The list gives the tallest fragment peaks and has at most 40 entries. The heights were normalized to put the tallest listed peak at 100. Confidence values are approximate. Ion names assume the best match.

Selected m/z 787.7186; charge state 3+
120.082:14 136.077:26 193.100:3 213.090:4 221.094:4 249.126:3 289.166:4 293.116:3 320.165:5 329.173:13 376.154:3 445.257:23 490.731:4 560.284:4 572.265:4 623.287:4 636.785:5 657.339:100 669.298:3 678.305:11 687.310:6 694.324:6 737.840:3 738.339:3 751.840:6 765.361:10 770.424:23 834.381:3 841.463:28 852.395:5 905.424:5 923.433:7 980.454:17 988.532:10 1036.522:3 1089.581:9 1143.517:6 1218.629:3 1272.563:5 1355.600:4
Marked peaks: y(3) +GGR = 289.166, y(5) +GV = 445.257, y(6) +D = 560.284, y(7) +P = 657.339, y(7)++ = 329.173, y(8) +I = 770.424, y(9) +A = 841.463, y(10) +F = 988.532, y(11) +T = 1089.581, y(12) +E = 1218.629, b(6) = 623.287, b(7) +A = 694.324, b(8) +A = 765.361, b(9) +S = 852.395, b(10) +A = 923.433, b(11) +G = 980.454, b(11)++ = 490.731, b(12) +Y = 1143.517, b(12)++ = 572.265, b(13) +E = 1272.563, b(13)++ = 636.785, b(14)++ +T = 687.310, y(7)-H2O++ = 320.165, b(9)-H2O = 834.381, b(10)-H2O = 905.424, b(14)-H2O = 1355.600, b(14)-H2O++ = 678.305, b(15)-H2O++ = 751.840, internal-GY-CO = 193.100, internal-PD = 213.090, internal-GY = 221.094, internal-TF = 249.126, internal-YE = 293.116, F immonium = 120.082, Y immonium = 136.077
Peptide call: GALHDEAASAGYETFAIPDGVGGR
Assignment confidence: 99%
Other possibilities: none
PTMs: none; Precursor error: +13.0 ppm; Share of listed intensity explained: 96%; Backbone bonds with an ion: 15 of 23

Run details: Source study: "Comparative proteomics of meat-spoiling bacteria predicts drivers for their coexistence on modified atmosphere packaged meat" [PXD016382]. Sample conditions: material: bacterial cells; medium: meat simulation medium; time: exponential growth phase. Peptides were produced with trypsin as the protease. Run on Q Exactive HF-X, fragmented with HCD.